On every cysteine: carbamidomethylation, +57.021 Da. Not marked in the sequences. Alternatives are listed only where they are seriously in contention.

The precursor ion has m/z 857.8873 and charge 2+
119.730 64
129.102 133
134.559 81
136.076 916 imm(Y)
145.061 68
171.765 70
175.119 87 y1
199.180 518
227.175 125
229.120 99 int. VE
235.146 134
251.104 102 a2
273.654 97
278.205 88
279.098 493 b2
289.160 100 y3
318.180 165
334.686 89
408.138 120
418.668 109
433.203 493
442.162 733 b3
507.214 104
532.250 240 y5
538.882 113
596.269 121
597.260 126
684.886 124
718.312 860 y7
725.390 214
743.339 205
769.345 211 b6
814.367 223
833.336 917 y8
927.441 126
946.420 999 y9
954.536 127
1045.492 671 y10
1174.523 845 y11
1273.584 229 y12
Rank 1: YDYVEVIDGENEGGR
Reliability: almost certain
PTMs: none
Formula: C73H107N19O29
Precursor error: +6.9 ppm
Share of listed intensity explained: 66%
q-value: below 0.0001
From protein: Neuropilin-1 (Nrp1, P97333)
Position in protein: 84-98
Organism: Mus musculus
Order taken from the database: Y1-D2, G9-E10, N11-E12

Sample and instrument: Sample species: Mus musculus. The sample: strain: LLCsr; tumor type: lung cancer; extract: membrane-enriched fraction. Proteolysis: trypsin. Fragmentation: HCD; instrument: Q Exactive.